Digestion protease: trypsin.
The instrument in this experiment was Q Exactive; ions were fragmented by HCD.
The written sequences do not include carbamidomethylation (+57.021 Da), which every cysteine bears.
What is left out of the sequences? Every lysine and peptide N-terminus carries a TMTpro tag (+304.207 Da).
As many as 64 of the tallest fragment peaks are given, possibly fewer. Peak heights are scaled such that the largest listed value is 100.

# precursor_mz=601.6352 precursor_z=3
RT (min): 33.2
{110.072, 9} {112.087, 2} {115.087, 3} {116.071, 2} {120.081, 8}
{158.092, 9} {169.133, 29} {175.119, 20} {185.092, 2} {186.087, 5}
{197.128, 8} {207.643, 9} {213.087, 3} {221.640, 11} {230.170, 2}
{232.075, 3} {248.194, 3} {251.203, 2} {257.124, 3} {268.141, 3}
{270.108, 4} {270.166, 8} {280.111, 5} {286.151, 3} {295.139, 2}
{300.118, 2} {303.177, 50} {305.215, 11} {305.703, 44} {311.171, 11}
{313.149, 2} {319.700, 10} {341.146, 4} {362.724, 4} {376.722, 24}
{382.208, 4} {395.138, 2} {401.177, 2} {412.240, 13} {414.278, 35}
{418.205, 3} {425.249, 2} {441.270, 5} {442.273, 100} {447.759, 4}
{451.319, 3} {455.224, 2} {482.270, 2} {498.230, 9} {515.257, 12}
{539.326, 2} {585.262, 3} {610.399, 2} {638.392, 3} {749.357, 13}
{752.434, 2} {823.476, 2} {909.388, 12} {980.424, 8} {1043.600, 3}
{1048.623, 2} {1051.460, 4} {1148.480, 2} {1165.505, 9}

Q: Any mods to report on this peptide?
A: No modifications to list.

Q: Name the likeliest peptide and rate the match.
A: HPVNAACFSPDGAR (secure)

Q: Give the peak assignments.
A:
m/z 442.273: b1
m/z 303.177: y3
m/z 414.278: a1
m/z 169.133: internal PV-CO
m/z 376.722: b4²⁺
m/z 175.119: y1
m/z 412.240: b5²⁺
m/z 749.357: y7
m/z 909.388: y8
m/z 515.257: y5
m/z 305.215: intact tag
m/z 311.171: internal PVN
m/z 221.640: b1²⁺
m/z 319.700: b3²⁺
m/z 110.072: Imm-H
m/z 498.230: y5-NH3
m/z 1165.505: y11
m/z 158.092: y1-NH3
m/z 270.166: b2²⁺
m/z 120.081: Imm-F
m/z 980.424: y9
m/z 197.128: internal PV
m/z 186.087: internal NA
m/z 1051.460: y10
m/z 270.108: internal PDG
m/z 382.208: internal PVNA
m/z 341.146: internal PDGA
m/z 447.759: b6²⁺
m/z 213.087: internal PD
m/z 418.205: y4
m/z 286.151: y3-NH3
m/z 257.124: internal NAA
m/z 232.075: internal AC
m/z 638.392: b3
m/z 585.262: y6-NH3
m/z 401.177: y4-NH3
m/z 112.087: Imm-R-NH3
m/z 1148.480: y11-NH3
m/z 610.399: a3
m/z 395.138: internal CFS
m/z 539.326: b2
m/z 185.092: internal SP
m/z 300.118: internal SPD
m/z 752.434: b4
m/z 823.476: b5

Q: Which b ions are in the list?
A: b1, b2, b3, b4, b5 and b6.

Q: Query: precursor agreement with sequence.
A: From the calculated m/z, 601.6358, an error of -0.9 ppm follows.